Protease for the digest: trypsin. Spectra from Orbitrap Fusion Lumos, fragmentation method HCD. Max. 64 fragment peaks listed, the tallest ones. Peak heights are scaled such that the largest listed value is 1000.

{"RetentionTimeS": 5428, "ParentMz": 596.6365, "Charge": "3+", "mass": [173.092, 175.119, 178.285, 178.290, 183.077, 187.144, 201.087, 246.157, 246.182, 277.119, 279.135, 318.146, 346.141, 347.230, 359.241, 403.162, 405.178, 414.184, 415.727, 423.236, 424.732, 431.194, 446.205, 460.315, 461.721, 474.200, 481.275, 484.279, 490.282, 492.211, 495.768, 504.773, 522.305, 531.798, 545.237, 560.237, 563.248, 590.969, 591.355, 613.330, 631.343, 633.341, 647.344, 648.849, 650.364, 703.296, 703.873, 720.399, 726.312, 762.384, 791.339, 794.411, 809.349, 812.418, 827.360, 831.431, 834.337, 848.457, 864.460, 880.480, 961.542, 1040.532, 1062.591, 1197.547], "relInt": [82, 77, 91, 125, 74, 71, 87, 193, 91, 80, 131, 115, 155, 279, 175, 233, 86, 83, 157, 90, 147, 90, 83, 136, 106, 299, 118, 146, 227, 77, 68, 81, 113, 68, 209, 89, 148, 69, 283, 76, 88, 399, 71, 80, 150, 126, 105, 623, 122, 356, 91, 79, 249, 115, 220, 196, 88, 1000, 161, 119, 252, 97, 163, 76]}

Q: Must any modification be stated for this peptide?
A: No, none to report.

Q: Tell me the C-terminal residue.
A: K, lysine.

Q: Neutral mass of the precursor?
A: Take the m/z, subtract 1.00728, multiply what remains by 3, and you get 1786.888 Da.

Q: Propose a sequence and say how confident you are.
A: EAYGAAYTLQEMLTVK [very high]

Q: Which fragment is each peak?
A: y2+ at 246.18, y3+ at 347.23, y4+ at 460.32, y5+ at 591.36, y6+ at 720.40, y7+ at 848.46, y7++ at 424.73, y8+ at 961.54, y8++ at 481.28, y9+ at 1062.59, y9++ at 531.80, y10++ at 613.33, y11++ at 648.85, y14++ at 794.41, b2+ at 201.09, b5+ at 492.21, b6+ at 563.25, b7+ at 726.31, b8+ at 827.36, b11+ at 1197.55, y7-NH3+ at 831.43, y7-H2O++ at 415.73, y13-H2O++ at 703.87, b2-H2O+ at 183.08, b3-H2O+ at 346.14, b4-H2O+ at 403.16, b5-H2O+ at 474.20, b6-H2O+ at 545.24, b8-H2O+ at 809.35, a2+ at 173.09